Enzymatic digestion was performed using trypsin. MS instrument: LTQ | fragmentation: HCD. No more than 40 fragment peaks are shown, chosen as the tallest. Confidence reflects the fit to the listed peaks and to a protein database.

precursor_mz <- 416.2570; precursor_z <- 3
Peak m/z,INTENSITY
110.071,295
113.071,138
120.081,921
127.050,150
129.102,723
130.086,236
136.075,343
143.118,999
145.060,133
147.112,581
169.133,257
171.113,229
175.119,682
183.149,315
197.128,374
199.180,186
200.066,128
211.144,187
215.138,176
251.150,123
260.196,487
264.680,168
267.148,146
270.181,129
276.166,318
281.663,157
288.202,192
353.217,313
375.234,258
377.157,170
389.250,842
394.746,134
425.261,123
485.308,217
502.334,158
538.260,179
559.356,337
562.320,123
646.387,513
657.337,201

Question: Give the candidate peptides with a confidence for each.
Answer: YKPVISGIITR, probability 98%

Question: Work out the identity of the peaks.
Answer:
y3: 389.250
y1: 175.119
y6: 646.387
Y immonium: 136.075
y5: 559.356
y2: 276.166
y4-NH3: 485.308
y4: 502.334

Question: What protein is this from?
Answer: Uncharacterized protein (At1g02813, F4HXM8), residues 74 to 84 (shared; other genes: 1).

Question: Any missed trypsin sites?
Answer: Zero missed sites.

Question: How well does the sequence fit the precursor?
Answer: That is an error of +3.7 ppm, since the calculated m/z is 416.2554.